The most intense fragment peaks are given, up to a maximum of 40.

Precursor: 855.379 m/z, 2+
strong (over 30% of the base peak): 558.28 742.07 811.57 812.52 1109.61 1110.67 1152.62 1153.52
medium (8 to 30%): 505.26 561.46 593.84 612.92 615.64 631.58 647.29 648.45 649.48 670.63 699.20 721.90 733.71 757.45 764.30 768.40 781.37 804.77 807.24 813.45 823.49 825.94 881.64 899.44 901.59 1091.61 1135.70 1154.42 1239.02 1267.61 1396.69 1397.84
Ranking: {"LAEEDPDEYSNK(+43.01)EK": "35%"}
Measured neutral mass: 1708.743 Da
Peak identities:
- 558.28: b5
- 561.46: y4
- 648.45: y5
- 811.57: y6
- 899.44: b8
- 1152.62: y9
- 1153.52: y9 M+1
- 1267.61: y10
- 1396.69: y11
- 1397.84: y11 M+1

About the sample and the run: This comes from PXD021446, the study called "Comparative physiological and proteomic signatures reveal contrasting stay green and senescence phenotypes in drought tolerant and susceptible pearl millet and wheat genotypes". The study's record names Triticum aestivum and [Pennisetum] glaucum subsp. monodii. Sample details: extract: total protein, SDS-PAGE pre-fractionated, in-gel tryptic digest. The digest was prepared with trypsin. Data were collected with CID fragmentation on LTQ Orbitrap Elite. Fragments were measured at unit resolution, so match them within 0.5 m/z.